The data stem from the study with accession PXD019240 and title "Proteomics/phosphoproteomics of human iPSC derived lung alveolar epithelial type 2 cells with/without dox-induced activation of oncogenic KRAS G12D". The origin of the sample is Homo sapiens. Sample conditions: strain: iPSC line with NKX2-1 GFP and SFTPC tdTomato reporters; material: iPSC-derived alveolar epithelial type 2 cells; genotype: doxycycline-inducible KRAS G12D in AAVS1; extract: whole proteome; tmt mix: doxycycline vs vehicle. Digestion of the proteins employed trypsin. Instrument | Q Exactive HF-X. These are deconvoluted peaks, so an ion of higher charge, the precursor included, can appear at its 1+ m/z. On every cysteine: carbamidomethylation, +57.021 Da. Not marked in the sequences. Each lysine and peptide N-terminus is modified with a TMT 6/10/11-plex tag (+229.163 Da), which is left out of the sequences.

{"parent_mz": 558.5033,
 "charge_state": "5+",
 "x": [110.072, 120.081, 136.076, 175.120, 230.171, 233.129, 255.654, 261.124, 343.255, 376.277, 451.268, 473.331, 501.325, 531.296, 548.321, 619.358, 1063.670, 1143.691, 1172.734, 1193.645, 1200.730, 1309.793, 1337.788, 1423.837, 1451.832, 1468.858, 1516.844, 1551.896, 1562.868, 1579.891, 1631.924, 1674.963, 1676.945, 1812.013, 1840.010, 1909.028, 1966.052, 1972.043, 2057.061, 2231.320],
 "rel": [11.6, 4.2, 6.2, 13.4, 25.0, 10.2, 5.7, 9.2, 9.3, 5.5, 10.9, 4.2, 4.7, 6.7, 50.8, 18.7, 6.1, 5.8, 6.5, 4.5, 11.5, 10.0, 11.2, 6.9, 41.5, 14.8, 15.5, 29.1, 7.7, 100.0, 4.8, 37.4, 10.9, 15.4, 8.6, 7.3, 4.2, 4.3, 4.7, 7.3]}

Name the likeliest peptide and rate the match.
LPHEKHHNQPYCGIAPYIR
Posterior probability: 0.99

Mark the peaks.
- 110.072: imm(H)
- 136.076: imm(Y)
- 175.120: y1
- 230.171: cleaved tag
- 233.129: int(PY-CO)
- 261.124: int(PY)
- 343.255: b1
- 451.268: y3
- 531.296: y4-NH3
- 548.321: y4
- 619.358: y5
- 1063.670: b5
- 1172.734: a6
- 1200.730: b6
- 1309.793: a7
- 1337.788: b7
- 1423.837: a8
- 1451.832: b8
- 1551.896: a9
- 1562.868: b9-NH3
- 1579.891: b9
- 1676.945: b10
- 1812.013: a11
- 1840.010: b11
- 2057.061: b13

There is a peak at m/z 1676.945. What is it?
m/z 1676.945 = b10; the first 10 residues (LPHEKHHNQP), charge 1+.

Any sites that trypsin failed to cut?
1 missed: after K5.

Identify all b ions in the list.
b1, b5, b6, b7, b8, b9, b10, b11 and b13.

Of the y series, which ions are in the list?
y1, y3, y4 and y5.